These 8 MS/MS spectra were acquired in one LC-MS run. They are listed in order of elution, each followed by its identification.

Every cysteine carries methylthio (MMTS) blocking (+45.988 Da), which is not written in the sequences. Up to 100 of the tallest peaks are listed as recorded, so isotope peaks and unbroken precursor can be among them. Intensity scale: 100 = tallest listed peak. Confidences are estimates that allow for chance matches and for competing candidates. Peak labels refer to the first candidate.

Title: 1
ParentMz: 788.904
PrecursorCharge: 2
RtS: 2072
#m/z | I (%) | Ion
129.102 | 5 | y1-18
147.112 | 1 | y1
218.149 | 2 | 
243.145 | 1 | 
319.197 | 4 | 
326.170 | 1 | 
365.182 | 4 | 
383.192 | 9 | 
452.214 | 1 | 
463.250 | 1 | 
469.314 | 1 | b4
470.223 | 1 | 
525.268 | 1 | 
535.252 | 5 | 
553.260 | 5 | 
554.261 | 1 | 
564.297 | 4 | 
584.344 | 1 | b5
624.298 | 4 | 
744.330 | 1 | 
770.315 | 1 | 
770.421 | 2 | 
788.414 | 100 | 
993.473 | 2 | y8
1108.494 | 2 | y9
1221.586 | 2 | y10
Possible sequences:
1. INKLDSQMDKEQK, 90%
Monoisotopic mass: 1575.7927 Da
Explained intensity: 8%
Backbone bonds with an ion: 4 of 12
Protein match: Translation initiation factor RLI1 (RLI1, Q03195)
Order not fixed by the main ion series: I1-K3, S6-Q12

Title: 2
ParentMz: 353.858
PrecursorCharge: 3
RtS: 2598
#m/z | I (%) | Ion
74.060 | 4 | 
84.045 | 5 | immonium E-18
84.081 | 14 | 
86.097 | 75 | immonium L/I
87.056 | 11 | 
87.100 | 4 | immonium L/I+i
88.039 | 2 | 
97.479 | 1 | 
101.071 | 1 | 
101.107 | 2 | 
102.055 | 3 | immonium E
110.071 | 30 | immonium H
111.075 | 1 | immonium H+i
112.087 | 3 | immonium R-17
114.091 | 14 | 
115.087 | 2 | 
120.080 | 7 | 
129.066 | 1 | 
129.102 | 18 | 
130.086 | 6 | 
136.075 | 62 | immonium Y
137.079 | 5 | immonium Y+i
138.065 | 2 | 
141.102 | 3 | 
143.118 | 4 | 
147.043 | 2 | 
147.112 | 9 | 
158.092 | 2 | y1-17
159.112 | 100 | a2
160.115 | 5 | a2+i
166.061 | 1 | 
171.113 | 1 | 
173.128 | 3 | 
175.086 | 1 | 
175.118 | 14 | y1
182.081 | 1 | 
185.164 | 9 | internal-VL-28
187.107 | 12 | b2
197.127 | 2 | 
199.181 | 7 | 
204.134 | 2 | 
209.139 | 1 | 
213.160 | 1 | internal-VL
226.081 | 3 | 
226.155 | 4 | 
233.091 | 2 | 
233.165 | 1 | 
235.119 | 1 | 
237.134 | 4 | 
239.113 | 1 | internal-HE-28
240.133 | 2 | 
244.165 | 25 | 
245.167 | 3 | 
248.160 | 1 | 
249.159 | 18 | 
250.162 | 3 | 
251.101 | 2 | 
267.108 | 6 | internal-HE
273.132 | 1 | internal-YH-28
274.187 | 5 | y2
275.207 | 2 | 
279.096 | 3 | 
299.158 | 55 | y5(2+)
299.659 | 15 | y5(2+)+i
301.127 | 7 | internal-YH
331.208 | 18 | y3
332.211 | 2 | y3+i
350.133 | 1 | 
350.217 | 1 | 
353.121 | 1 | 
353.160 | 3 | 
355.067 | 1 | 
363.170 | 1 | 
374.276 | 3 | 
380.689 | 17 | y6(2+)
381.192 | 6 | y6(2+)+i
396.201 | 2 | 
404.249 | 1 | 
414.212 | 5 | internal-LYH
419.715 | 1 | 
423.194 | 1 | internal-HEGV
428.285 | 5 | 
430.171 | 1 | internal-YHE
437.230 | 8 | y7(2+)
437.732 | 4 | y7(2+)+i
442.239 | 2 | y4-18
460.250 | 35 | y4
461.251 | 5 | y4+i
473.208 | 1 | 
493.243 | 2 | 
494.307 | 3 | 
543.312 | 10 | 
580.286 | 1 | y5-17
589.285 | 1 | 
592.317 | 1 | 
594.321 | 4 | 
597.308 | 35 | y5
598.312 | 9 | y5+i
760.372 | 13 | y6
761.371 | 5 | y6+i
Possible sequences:
1. SVLYHEGVR, 99%
Monoisotopic mass: 1058.5509 Da
Explained intensity: 71%
Backbone bonds with an ion: 7 of 8
Protein match: Phosphoribosylformylglycinamidine synthase (ADE6, P38972)
Order not fixed by the main ion series: S1-V2

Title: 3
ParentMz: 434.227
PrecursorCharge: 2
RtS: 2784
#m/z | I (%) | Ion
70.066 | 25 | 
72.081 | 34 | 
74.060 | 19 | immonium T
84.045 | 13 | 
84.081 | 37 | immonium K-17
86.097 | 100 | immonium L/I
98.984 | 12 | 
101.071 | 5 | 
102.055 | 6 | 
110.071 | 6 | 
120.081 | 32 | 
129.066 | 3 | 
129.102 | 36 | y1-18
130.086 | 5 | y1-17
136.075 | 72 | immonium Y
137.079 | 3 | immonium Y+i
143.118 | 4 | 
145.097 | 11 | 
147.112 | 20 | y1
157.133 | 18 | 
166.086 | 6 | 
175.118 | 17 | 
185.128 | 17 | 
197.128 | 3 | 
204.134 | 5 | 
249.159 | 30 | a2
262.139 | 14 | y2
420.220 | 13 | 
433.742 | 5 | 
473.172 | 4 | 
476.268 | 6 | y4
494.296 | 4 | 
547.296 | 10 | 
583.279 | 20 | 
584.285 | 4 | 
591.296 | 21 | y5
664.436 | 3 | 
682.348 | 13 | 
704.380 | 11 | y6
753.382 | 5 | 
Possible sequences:
1. YIDTIDK, 98%
Monoisotopic mass: 866.4385 Da
Explained intensity: 55%
Backbone bonds with an ion: 5 of 6
Protein match: Vacuolar protein sorting-associated protein 75 (VPS75, P53853)
Order not fixed by the main ion series: T4-I5

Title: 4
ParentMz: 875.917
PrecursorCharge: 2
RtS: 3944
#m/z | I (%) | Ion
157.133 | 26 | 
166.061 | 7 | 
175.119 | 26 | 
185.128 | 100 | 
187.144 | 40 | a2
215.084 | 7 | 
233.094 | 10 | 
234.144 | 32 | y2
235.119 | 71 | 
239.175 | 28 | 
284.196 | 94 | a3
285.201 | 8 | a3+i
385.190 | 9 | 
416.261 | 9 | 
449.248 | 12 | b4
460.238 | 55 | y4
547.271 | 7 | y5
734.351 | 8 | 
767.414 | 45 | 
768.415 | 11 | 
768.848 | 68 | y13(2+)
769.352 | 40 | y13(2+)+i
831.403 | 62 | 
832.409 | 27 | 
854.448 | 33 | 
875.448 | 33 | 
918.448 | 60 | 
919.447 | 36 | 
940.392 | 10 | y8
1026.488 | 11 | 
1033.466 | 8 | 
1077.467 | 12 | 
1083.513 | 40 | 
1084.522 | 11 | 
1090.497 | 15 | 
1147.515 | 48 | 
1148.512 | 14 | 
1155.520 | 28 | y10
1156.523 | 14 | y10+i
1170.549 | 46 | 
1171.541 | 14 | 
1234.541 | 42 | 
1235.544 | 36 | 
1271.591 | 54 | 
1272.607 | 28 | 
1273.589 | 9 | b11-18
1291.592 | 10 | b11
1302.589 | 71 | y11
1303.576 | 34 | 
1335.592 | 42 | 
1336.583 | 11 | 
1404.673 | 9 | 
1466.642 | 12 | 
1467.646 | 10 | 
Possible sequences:
1. TLPHFSKDDYSPESK, 98%
Monoisotopic mass: 1749.8210 Da
Explained intensity: 31%
Backbone bonds with an ion: 7 of 14
Protein match: DNA-directed RNA polymerase II subunit RPB1 (RPO21, P04050)
Order not fixed by the main ion series: T1-L2, P3-H4, S6-K7, D8-Y10, P12-E13, S14-K15

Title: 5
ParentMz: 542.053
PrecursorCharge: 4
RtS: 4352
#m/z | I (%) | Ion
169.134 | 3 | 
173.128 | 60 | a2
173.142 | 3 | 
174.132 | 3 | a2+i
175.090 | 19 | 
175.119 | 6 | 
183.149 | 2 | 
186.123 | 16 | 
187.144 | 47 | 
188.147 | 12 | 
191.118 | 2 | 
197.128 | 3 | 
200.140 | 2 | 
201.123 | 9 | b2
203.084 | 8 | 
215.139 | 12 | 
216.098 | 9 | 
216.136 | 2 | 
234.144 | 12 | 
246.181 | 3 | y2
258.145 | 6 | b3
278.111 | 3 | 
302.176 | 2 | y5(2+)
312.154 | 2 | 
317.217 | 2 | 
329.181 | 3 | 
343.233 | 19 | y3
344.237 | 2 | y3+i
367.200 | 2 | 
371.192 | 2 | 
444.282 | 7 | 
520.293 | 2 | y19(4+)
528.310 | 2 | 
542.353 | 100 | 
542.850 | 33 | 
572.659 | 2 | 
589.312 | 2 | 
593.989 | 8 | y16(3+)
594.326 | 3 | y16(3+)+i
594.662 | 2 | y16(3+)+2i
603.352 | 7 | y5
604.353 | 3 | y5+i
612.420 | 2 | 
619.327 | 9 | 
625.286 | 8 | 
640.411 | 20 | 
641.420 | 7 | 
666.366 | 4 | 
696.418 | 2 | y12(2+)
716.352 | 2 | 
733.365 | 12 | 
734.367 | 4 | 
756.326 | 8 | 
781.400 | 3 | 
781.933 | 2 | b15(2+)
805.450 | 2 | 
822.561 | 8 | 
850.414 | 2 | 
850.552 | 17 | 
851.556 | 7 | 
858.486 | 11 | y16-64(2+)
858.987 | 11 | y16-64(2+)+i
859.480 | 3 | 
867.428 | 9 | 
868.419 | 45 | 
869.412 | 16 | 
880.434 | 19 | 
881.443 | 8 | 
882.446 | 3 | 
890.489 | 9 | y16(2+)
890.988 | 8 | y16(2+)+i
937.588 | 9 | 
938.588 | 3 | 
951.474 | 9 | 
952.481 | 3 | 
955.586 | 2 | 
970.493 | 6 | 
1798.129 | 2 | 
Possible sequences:
1. SLGKPGSM[Oxidation]HLRPIATPYPVK, 85%
Monoisotopic mass: 2164.1827 Da
Explained intensity: 23%
Backbone bonds with an ion: 8 of 19
Protein match: Acetyl-CoA carboxylase (ACC1, Q00955)
Order not fixed by the main ion series: P5-M8, H9-T15, P16-Y17, V19-K20

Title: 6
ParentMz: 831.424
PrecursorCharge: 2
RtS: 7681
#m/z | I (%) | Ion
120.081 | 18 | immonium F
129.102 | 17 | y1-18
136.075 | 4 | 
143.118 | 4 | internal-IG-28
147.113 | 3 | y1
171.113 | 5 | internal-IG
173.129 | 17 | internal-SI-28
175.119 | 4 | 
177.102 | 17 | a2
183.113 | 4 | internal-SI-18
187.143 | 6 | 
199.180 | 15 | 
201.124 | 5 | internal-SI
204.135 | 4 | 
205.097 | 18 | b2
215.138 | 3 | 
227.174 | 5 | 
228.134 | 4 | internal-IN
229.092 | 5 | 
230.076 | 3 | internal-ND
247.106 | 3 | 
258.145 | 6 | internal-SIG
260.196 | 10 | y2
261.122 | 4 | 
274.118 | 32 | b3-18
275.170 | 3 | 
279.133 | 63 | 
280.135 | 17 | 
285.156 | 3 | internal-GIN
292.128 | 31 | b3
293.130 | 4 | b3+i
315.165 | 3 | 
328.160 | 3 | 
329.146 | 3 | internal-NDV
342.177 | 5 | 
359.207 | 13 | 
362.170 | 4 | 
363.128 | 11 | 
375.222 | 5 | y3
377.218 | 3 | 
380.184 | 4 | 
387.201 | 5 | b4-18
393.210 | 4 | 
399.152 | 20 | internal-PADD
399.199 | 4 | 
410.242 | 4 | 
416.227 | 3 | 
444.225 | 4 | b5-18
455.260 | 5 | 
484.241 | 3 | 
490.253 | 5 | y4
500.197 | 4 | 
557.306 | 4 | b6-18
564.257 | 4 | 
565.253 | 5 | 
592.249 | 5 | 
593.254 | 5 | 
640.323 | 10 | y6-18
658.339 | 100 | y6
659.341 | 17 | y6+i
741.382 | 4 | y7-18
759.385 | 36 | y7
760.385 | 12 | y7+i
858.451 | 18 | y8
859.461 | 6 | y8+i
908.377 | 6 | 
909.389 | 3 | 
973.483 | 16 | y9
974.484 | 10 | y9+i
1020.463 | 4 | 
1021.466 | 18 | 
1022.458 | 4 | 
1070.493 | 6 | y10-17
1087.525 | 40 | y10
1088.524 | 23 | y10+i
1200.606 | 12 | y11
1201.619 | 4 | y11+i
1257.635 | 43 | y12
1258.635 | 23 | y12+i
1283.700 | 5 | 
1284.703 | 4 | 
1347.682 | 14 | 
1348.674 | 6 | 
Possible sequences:
1. GFSIGINDVTPADDLK, 99%
Monoisotopic mass: 1660.8308 Da
Explained intensity: 68%
Backbone bonds with an ion: 13 of 15
Protein match: DNA-directed RNA polymerase III subunit RPC1 (RPO31, P04051)
Order not fixed by the main ion series: G1-F2, P11-A12

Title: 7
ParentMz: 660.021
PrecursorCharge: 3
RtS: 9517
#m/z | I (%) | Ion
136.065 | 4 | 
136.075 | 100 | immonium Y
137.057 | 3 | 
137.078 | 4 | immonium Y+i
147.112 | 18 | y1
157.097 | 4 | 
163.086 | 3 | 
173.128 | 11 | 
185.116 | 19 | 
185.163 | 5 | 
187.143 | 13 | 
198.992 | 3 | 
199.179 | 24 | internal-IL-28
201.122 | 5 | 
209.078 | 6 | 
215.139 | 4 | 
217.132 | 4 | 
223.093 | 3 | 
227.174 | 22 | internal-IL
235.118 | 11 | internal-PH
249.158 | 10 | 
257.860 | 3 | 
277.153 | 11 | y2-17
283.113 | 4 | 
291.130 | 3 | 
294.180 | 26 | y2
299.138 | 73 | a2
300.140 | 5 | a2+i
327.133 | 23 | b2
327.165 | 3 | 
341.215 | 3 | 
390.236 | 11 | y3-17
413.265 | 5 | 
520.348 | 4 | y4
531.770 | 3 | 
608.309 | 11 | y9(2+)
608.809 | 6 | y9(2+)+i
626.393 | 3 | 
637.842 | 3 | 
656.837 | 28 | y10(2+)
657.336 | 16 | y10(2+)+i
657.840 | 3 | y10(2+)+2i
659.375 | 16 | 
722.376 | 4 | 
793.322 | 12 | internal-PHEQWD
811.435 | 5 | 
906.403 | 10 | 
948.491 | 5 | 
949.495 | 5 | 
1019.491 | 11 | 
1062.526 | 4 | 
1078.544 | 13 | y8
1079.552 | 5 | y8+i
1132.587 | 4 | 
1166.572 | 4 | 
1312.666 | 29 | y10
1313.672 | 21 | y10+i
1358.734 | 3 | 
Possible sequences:
1. YYILIPHEQWDLIFK, 99%
Monoisotopic mass: 1977.0400 Da
Explained intensity: 70%
Backbone bonds with an ion: 7 of 14
Protein match: Myosin-2 (MYO2, P19524)
Order not fixed by the main ion series: E8-D11

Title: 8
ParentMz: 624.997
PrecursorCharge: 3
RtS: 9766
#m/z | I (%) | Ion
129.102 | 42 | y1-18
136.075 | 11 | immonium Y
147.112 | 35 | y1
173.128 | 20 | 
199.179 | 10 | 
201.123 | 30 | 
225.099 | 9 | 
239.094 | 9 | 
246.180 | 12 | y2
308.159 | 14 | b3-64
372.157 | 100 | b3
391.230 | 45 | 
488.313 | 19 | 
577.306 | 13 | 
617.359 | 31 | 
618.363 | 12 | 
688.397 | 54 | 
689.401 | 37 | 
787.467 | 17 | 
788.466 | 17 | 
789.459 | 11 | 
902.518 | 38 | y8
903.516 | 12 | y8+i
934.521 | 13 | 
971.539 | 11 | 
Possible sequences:
1. [Gln->pyro-Glu]-QLM[Oxidation]YLSHVEATILEVK, 90%
Monoisotopic mass: 1871.9703 Da
Explained intensity: 42%
Backbone bonds with an ion: 4 of 15
Protein match: Eukaryotic translation initiation factor 5B (FUN12, P39730)
Order not fixed by the main ion series: Q1-M3, Y4-V8, E9-E14

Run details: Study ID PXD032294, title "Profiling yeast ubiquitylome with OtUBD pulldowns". Organism(s): Saccharomyces cerevisiae. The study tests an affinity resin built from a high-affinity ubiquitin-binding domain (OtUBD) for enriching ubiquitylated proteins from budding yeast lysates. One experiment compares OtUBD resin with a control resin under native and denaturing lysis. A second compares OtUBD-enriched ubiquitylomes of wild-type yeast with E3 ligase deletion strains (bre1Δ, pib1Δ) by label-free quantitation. Experimental condition: material: whole cell lysate, affinity pulldown eluate; medium: YPD; time: mid-exponential phase. Protease for the digest: trypsin. Mass spectrometer used: Q Exactive.